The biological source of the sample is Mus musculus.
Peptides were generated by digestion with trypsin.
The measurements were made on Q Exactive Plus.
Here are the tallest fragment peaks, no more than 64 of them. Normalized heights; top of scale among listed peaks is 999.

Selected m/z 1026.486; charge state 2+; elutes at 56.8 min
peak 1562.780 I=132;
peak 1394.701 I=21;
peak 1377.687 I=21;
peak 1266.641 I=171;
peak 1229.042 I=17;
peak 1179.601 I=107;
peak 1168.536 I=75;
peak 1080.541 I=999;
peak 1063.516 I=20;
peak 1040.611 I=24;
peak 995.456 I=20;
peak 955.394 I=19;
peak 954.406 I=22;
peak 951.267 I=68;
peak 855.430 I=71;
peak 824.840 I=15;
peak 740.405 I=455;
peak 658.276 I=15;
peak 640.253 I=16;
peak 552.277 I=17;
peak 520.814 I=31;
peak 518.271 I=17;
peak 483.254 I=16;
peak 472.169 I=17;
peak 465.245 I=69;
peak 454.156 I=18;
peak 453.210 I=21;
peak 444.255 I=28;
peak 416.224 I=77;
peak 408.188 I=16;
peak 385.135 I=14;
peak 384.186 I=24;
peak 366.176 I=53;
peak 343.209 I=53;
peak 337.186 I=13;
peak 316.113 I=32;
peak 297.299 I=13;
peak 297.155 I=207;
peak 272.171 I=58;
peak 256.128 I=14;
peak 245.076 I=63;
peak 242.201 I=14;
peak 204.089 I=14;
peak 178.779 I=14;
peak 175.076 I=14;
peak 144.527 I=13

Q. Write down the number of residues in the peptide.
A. 20 amino acid residues.

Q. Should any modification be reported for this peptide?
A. Nope.

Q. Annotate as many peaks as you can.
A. [(245.08, "b2"), (256.13, "int(SPA)"), (272.17, "y2"), (297.16, "int(PAQ)"), (316.11, "b3"), (343.21, "y3"), (384.19, "int(SPAQ)"), (385.14, "b4-H2O"), (444.26, "y4"), (472.17, "b5-H2O"), (483.25, "int(PAQSV)"), (640.25, "b7-H2O"), (740.41, "y7"), (855.43, "y8"), (954.41, "b10-H2O"), (955.39, "b10-NH3"), (1063.52, "y10-NH3"), (1080.54, "y10"), (1179.60, "y11"), (1266.64, "y12"), (1394.70, "y13"), (1562.78, "y15")]

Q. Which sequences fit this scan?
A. DEASSPAQSVPQDPAQTAPR
ID confidence: firm

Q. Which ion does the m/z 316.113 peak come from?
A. The ion b3 accounts for m/z 316.113: the first 3 residues (DEA), charge 1+.

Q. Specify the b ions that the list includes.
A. b2 and b3.